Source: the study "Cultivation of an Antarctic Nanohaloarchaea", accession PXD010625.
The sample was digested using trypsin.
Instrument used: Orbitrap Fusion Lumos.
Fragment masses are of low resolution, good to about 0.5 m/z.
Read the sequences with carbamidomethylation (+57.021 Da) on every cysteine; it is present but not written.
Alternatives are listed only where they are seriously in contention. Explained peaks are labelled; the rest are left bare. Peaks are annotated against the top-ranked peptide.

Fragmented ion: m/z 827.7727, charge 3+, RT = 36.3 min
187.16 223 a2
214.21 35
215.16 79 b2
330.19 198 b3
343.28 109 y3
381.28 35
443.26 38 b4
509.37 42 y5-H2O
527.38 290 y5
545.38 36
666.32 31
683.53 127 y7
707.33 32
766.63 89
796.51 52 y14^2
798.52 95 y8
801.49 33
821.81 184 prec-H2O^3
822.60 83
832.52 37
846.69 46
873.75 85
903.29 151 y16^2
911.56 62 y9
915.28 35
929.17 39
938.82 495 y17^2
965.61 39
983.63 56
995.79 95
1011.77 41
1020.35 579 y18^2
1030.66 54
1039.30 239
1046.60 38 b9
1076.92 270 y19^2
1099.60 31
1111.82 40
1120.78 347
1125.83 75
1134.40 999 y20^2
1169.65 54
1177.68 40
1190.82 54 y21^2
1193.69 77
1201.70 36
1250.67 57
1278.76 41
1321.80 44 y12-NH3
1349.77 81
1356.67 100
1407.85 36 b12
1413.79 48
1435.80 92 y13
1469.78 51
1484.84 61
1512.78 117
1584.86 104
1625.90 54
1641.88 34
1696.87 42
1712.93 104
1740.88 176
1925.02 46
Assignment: TLDLYANVRPTYYLDGVPSPVK [very high, 99%]
Modifications: none | Molecular formula: C115H177N27O34 | Precursor error: +0.5 ppm | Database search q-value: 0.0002